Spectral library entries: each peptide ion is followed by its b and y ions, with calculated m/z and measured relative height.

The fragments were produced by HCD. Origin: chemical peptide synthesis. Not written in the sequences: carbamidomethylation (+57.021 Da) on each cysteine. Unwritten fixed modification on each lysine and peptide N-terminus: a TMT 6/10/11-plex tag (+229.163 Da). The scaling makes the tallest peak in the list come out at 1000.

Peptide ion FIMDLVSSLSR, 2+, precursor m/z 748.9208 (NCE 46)
175.1190 [460] "y1"
262.1510 [100] "y2"
375.2350 [60] "y3"
377.2386 [570] "b1"
462.2671 [60] "y4"
490.3227 [290] "b2"
549.2991 [70] "y5"
621.3632 [130] "b3"
648.3675 [50] "y6"
736.3901 [1000] "b4"
761.4516 [310] "y7"
849.4742 [260] "b5"
876.4785 [40] "y8"
948.5426 [60] "b6"
1007.5190 [40] "y9"
1035.5746 [20] "b7"
1120.6030 [30] "y10"

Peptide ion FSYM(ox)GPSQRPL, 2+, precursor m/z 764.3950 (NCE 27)
229.1547 [280] "y2"
377.2386 [310] "b1"
385.2558 [50] "y3"
464.2707 [140] "b2"
513.3143 [30] "y4"
600.3464 [60] "y5"
627.3340 [120] "b3"
650.3213 [1000] "b9^2"
698.8477 [30] "b10^2"
754.4206 [200] "y7"
774.3694 [150] "b4"
831.3909 [110] "b5"
901.4560 [50] "y8"
1015.4756 [40] "b7"
1064.5193 [50] "y9"
1143.5342 [50] "b8"
1151.5514 [150] "y10"
1299.6354 [30] "b9"

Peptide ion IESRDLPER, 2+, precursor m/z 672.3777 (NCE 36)
175.1190 [910] "y1"
304.1616 [20] "y2"
343.2543 [100] "b1"
358.2186 [20] "b4^2"
401.2143 [130] "y3"
415.7321 [100] "b5^2"
436.7329 [120] "y7^2"
472.2969 [210] "b2"
501.2542 [30] "y8^2"
514.2984 [1000] "y4"
520.8005 [20] "b7^2"
559.3289 [40] "b3"
585.3218 [210] "b8^2"
629.3253 [220] "y5"
715.4300 [80] "b4"
830.4570 [620] "b5"
872.4584 [70] "y7"
943.5410 [50] "b6"
1001.5010 [30] "y8"
1169.6364 [390] "b8"

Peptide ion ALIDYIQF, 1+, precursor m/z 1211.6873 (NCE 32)
301.2073 [160] "b1"
414.2914 [300] "b2"
527.3754 [200] "b3"
642.4024 [1000] "b4"
805.4657 [610] "b5"
918.5498 [310] "b6"
1046.6084 [150] "b7"